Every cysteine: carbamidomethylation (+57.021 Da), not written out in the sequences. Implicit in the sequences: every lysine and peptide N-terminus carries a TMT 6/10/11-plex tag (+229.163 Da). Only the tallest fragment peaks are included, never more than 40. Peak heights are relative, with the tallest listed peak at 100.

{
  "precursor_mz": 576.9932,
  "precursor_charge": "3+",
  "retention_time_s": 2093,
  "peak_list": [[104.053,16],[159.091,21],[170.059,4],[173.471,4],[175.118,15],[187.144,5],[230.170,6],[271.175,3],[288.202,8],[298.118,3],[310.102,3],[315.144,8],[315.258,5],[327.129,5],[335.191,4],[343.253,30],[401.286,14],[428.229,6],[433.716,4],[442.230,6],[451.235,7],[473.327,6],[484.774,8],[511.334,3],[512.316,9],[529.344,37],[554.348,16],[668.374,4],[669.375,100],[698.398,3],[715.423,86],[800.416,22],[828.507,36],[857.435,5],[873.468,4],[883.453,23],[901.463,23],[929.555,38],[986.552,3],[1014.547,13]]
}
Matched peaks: y1 175.12 | y2 288.20 | y3 401.29 | y4 529.34 | y5 715.42 | y6 828.51 | y7 929.56 | b1 343.25 | b3 554.35 | b4 669.38 | b5 800.42 | b6 901.46 | b7 1014.55 | y2-17 271.18 | y4-18 511.33 | y4-17 512.32 | y5-17 698.40 | b6-18 883.45 | a1 315.26 | a6 873.47 | a7 986.55 | internal-WQ 315.14 | internal-PND 327.13 | internal-LWQ 428.23 | imm. M 104.05 | imm. W 159.09 | cleaved tag 230.17
Top hit: LPNDMTLWQILR
How sure: 0.99
Modified residues: only the fixed ones
Formula: C76[13C]4H130N19[15N]O20S
Precursor error: -1.0 ppm
Share of listed intensity explained: 90%
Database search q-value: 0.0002
Source protein: TUG ubiquitin-like domain-containing protein (CTHT_0054180, G0SBN2)
Location: 96-107
Organism: Chaetomium thermophilum
Order not fixed by the main ion series: P2-N3

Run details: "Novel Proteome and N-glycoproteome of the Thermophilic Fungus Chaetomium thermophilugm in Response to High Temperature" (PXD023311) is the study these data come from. The specimen is from Thermochaetoides thermophila. Recorded for this sample: strain: CGMCC 3.17990; material: mycelium; medium: CCM medium; time: 3 days growth; temperature: 30, 50 and 55 °C mixed in one TMT set; fraction: 10. The protease used was trypsin. The instrument in this experiment was Q Exactive Plus; ions were fragmented by HCD.